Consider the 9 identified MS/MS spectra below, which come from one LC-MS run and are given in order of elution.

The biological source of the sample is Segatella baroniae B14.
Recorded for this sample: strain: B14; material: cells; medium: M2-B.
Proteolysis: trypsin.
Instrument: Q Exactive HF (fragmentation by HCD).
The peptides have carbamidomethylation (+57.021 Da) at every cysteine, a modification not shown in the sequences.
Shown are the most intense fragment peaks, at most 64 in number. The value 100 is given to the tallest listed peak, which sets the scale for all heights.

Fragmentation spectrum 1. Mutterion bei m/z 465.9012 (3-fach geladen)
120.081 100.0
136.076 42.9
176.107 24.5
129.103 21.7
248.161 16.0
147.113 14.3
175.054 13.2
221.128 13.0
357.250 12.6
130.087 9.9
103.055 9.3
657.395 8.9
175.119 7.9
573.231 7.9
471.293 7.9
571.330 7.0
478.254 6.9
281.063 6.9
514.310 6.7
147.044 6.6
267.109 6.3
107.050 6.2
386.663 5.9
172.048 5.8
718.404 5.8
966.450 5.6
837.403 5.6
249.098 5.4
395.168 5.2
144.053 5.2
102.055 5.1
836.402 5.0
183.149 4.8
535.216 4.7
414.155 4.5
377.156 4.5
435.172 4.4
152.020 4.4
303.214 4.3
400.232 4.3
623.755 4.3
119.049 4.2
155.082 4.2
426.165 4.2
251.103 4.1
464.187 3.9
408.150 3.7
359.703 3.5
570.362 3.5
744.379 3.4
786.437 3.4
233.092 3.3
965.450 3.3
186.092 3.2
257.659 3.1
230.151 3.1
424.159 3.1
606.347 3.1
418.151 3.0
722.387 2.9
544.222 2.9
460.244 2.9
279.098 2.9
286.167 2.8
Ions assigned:
147.113,y(1)
357.250,y(3)
471.293,y(4)
570.362,y(5)
657.395,y(6)
786.437,y(7)
267.109,b(2)
395.168,b(3)
129.103,y(1)-H2O
130.087,y(1)-NH3
249.098,b(2)-H2O
377.156,b(3)-H2O
464.187,b(4)-H2O
233.092,b(4)-NH3^2+
102.055,a(1)
Hits:
1) EHQSQESVNPIK | high
Calculated mass: 1394.6790 Da

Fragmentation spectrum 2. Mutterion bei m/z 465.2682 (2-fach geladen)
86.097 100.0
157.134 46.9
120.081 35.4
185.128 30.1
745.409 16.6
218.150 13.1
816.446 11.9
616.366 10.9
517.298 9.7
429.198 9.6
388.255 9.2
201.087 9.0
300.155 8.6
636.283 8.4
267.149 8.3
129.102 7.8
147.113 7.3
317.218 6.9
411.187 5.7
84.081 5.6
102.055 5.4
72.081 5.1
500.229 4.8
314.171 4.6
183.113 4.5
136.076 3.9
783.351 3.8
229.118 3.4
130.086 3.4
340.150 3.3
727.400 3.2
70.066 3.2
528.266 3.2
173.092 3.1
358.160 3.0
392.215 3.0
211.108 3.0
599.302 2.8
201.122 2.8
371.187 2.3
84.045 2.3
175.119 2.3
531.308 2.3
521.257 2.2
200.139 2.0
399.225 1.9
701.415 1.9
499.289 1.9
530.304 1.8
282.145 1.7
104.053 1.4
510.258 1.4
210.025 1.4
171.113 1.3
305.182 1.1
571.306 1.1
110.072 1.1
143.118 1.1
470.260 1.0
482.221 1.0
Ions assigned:
147.113,y(1)
218.150,y(2)
317.218,y(3)
388.255,y(4)
517.298,y(5)
616.366,y(6)
745.409,y(7)
816.446,y(8)
185.128,b(2)
314.171,b(3)
129.102,y(1)-H2O
130.086,y(1)-NH3
200.139,y(2)-H2O
201.122,y(2)-NH3
499.289,y(5)-H2O
727.400,y(7)-H2O
157.134,a(2)
143.118,int. AV-CO
171.113,int. AV
173.092,int. AE-CO
201.087,int. AE
211.108,int. EV-H2O
229.118,int. EV
282.145,int. AEV-H2O
300.155,int. AEV
340.150,int. EVE-H2O
358.160,int. EVE
399.225,int. VEAV
429.198,int. AEVE
72.081,immonium V
84.045,immonium E-H2O
84.081,immonium K-NH3
86.097,immonium L/I
102.055,immonium E
Hits:
1) LAEVEAVAK | high
Calculated mass: 928.5229 Da
Probably co-isolated: FFDESGTK, charge 2, m/z 465.71; its peaks: y(3) 305.182, y(4) 392.215, y(5) 521.257, y(6) 636.283, y(7) 783.351

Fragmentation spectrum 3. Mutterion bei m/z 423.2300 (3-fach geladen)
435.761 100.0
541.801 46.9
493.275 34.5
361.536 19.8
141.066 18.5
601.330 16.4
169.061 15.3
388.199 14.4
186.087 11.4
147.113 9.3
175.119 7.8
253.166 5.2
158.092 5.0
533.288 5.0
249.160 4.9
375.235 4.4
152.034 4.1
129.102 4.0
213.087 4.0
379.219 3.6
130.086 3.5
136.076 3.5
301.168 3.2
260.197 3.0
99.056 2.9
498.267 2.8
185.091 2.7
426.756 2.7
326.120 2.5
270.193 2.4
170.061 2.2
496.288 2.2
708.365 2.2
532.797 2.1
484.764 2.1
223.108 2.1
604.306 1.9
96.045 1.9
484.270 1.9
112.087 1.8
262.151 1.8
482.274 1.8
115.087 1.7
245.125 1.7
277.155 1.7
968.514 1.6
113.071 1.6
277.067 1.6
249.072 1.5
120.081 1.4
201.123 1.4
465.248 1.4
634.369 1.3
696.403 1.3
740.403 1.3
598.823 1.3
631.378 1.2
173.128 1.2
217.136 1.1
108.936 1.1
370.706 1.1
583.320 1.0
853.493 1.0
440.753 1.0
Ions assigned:
175.119,y(1)
262.151,y(2)
375.235,y(3)
601.330,y(5)
301.168,y(5)^2+
379.219,y(6)^2+
435.761,y(7)^2+
493.275,y(8)^2+
541.801,y(9)^2+
361.536,y(9)^3+
598.823,y(10)^2+
186.087,b(2)
245.125,y(2)-NH3
583.320,y(5)-H2O
740.403,y(6)-NH3
370.706,y(6)-NH3^2+
853.493,y(7)-NH3
426.756,y(7)-H2O^2+
968.514,y(8)-NH3
484.270,y(8)-H2O^2+
484.764,y(8)-NH3^2+
532.797,y(9)-H2O^2+
533.288,y(9)-NH3^2+
169.061,b(2)-NH3
158.092,a(2)
173.128,int. IS-CO
185.091,int. PD-CO
201.123,int. IS
213.087,int. PD
270.193,int. LR
482.274,int. PDLR
496.288,int. LRPE
708.365,int. PDLRPE
112.087,immonium R-NH3
Hits:
1) ANPDLRPEISR | high
Calculated mass: 1266.6680 Da

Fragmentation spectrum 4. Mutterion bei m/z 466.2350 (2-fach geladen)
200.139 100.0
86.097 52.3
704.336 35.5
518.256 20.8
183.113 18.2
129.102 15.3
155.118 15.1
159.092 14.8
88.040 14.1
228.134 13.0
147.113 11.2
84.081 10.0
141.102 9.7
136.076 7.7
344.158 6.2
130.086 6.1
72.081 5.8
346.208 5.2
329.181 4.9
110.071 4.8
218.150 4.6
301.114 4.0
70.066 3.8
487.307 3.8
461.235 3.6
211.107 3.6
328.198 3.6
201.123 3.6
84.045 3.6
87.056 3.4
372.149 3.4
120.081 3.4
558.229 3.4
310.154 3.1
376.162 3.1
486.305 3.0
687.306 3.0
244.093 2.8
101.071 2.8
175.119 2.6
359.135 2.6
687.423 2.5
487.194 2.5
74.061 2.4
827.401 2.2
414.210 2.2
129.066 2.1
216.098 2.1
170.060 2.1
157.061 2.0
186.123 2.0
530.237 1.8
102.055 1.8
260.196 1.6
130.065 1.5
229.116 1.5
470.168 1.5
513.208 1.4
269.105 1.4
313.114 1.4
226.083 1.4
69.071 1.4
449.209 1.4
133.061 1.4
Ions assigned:
147.113,y(1)
218.150,y(2)
346.208,y(3)
461.235,y(4)
518.256,y(5)
704.336,y(6)
228.134,b(2)
414.210,b(3)
129.102,y(1)-H2O
130.086,y(1)-NH3
201.123,y(2)-NH3
328.198,y(3)-H2O
329.181,y(3)-NH3
687.306,y(6)-NH3
344.158,y(6)-NH3^2+
211.107,b(2)-NH3
87.056,a(1)
200.139,a(2)
216.098,int. DQ-CO
244.093,int. DQ
301.114,int. GDQ
359.135,int. WGD
372.149,int. GDQA
487.194,int. WGDQ
84.045,immonium Q-NH3
84.081,immonium K-NH3
86.097,immonium L/I
88.040,immonium D
101.071,immonium Q
159.092,immonium W
Hits:
1) NIWGDQAK | high
Calculated mass: 930.4559 Da

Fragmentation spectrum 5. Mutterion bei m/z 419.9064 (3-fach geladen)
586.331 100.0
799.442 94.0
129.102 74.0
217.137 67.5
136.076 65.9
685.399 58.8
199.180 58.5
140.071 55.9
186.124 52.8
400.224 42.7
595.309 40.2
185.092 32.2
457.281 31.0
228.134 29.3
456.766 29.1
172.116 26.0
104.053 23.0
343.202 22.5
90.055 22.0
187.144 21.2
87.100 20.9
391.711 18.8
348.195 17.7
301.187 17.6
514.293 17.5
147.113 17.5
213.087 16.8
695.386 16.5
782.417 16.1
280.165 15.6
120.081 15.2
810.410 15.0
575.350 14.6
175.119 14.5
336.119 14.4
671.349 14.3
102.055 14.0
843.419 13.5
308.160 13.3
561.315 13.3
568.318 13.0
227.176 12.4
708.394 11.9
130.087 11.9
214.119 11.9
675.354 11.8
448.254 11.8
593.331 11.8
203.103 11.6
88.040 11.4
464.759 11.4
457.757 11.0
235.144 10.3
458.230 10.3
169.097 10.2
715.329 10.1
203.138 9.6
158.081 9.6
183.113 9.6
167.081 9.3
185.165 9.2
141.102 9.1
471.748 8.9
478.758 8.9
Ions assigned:
90.055,y(1)
203.138,y(2)
715.329,b(6)
843.419,b(7)
478.758,b(8)^2+
88.040,immonium D
102.055,immonium E
Hits:
1) IKDEDNKIVLA | fairly high
Calculated mass: 1256.6976 Da

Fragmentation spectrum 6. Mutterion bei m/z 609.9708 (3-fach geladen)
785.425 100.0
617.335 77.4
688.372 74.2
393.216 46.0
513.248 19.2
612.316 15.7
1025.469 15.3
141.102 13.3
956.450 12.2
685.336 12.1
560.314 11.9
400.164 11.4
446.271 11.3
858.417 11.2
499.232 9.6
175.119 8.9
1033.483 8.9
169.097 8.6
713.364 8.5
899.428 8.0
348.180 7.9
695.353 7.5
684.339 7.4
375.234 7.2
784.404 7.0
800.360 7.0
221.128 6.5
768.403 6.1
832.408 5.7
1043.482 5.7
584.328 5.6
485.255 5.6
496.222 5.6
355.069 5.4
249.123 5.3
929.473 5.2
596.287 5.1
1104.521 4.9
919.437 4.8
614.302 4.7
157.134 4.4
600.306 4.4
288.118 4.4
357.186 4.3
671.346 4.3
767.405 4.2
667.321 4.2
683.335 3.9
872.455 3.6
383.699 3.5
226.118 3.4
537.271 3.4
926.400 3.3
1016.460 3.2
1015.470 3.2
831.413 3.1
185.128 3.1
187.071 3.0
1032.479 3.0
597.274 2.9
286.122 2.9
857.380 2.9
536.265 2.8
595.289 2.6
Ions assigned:
175.119,y(1)
375.234,y(3)
446.271,y(4)
560.314,y(5)
617.335,y(6)
688.372,y(7)
785.425,y(8)
393.216,y(8)^2+
872.455,y(9)
929.473,y(10)
499.232,b(5)
612.316,b(6)
713.364,b(7)
784.404,b(8)
899.428,b(9)
956.450,b(10)
1043.482,b(11)
600.306,y(6)-NH3
671.346,y(7)-NH3
768.403,y(8)-NH3
595.289,b(6)-NH3
695.353,b(7)-H2O
1025.469,b(11)-H2O
141.102,int. PA-CO
169.097,int. PA
187.071,int. AD
226.118,int. PAG
286.122,int. PGM
288.118,int. TAD
400.164,int. PGMN
513.248,int. PGMNI
Hits:
1) VPGMNITADGSPAGNATVR | high
Calculated mass: 1826.8945 Da

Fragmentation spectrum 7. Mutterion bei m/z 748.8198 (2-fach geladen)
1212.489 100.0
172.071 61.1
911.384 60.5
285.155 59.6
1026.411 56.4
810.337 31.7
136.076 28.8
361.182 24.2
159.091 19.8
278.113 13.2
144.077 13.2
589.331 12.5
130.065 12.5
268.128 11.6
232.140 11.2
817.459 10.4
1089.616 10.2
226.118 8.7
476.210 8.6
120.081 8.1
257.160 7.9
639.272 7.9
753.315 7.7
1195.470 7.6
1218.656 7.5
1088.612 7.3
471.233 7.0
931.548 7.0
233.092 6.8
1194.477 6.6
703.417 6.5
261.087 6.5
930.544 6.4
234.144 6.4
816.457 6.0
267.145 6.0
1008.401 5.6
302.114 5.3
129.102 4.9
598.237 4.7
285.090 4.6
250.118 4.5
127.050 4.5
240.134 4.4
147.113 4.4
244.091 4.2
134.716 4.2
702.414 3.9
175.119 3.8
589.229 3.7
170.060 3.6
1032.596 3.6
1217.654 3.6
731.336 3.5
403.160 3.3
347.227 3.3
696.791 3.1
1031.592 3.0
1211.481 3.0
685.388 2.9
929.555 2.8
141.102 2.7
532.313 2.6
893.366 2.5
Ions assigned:
175.119,y(1)
232.140,y(2)
361.182,y(3)
476.210,y(4)
639.272,y(5)
753.315,y(6)
810.337,y(7)
911.384,y(8)
1026.411,y(9)
1212.489,y(10)
172.071,b(2)
285.155,b(3)
471.233,b(4)
893.366,y(8)-H2O
1008.401,y(9)-H2O
1194.477,y(10)-H2O
1195.470,y(10)-NH3
598.237,y(10)-NH3^2+
267.145,b(3)-H2O
268.128,b(3)-NH3
144.077,a(2)
257.160,a(3)
302.114,int. WD
403.160,int. WDT
136.076,immonium Y
159.091,immonium W
Hits:
1) NGIWDTGNYDEGR | high
Calculated mass: 1495.6328 Da
Probably co-isolated: YNEGTLNIGGQLSK, charge 2, m/z 747.38; its peaks: y(1) 147.113, y(2) 234.144, b(2) 278.113, y(3) 347.227, y(6) 589.331, y(7) 702.414, y(8) 816.457

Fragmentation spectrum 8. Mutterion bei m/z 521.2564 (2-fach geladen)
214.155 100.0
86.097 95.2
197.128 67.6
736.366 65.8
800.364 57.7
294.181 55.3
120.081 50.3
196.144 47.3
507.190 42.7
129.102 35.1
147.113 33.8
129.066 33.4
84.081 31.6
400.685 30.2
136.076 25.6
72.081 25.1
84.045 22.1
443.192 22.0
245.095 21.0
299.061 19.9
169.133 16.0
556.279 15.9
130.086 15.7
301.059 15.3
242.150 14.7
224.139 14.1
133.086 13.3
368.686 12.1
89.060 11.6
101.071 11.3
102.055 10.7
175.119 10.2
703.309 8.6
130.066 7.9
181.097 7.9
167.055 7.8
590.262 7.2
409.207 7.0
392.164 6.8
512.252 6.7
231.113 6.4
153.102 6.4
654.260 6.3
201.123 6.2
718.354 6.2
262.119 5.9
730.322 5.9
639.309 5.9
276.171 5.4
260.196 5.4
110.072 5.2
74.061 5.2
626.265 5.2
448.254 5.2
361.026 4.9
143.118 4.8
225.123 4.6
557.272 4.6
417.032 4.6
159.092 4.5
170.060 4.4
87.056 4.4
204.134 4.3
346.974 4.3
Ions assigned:
147.113,y(1)
294.181,y(2)
409.207,y(3)
556.279,y(4)
703.309,y(5)
800.364,y(6)
400.685,y(6)^2+
242.150,b(2)
129.102,y(1)-H2O
130.086,y(1)-NH3
276.171,y(2)-H2O
639.309,y(5)-CH4SO
736.366,y(6)-CH4SO
368.686,y(6)-CH4SO^2+
224.139,b(2)-H2O
225.123,b(2)-NH3
730.322,b(6)-H2O
101.071,a(1)
214.155,a(2)
512.252,precursor-H2O^2+
245.095,int. PM[Oxidation]
392.164,int. PM[Oxidation]F
507.190,int. PM[Oxidation]FD
654.260,int. PM[Oxidation]FDF
84.045,immonium Q-NH3
84.081,immonium K-NH3
86.097,immonium L/I
120.081,immonium F
Hits:
1) QIPM[Oxidation]FDFK | high
Calculated mass: 1040.5001 Da

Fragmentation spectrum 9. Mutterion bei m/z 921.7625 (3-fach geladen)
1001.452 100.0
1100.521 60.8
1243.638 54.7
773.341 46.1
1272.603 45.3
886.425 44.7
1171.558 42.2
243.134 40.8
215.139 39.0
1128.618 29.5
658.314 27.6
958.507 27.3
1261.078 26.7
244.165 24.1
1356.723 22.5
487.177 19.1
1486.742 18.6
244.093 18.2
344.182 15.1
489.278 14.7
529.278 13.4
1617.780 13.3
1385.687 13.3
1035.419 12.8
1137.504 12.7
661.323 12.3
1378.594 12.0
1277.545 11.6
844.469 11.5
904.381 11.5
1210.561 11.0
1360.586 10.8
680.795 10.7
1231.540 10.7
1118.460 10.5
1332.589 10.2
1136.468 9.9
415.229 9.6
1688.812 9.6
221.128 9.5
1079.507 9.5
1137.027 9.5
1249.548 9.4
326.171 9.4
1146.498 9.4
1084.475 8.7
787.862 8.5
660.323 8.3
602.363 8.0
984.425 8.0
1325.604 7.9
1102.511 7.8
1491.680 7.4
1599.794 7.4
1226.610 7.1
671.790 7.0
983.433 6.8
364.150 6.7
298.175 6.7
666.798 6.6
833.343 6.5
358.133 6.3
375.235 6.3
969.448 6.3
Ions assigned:
244.165,y(2)
415.229,y(4)
529.278,y(5)
658.314,y(6)
773.341,y(7)
886.425,y(8)
1001.452,y(9)
1100.521,y(10)
1171.558,y(11)
1272.603,y(12)
1385.687,y(13)
1486.742,y(14)
1617.780,y(15)
1688.812,y(16)
1079.507,y(21)^2+
1137.027,y(22)^2+
1210.561,y(23)^2+
1261.078,y(24)^2+
1325.604,y(25)^2+
243.134,b(2)
344.182,b(3)
1146.498,b(11)
1277.545,b(12)
1378.594,b(13)
1491.680,b(14)
983.433,y(9)-H2O
984.425,y(9)-NH3
326.171,b(3)-H2O
1360.586,b(13)-H2O
680.795,b(13)-H2O^2+
787.862,b(15)-H2O^2+
215.139,a(2)
1249.548,a(12)
364.150,int. TFD
Hits:
1) IETFDSGSTHAMTLTAVDLDENGNPK | high
Calculated mass: 2762.2705 Da
Probably co-isolated: DQNEIDGLNNQINSLR, charge 2, m/z 921.95; its peaks: b(2) 244.093, b(3) 358.133, y(3) 375.235, b(4) 487.177, y(4) 489.278, y(5) 602.363, y(7) 844.469, y(8) 958.507, y(10) 1128.618, y(11) 1243.638, y(12) 1356.723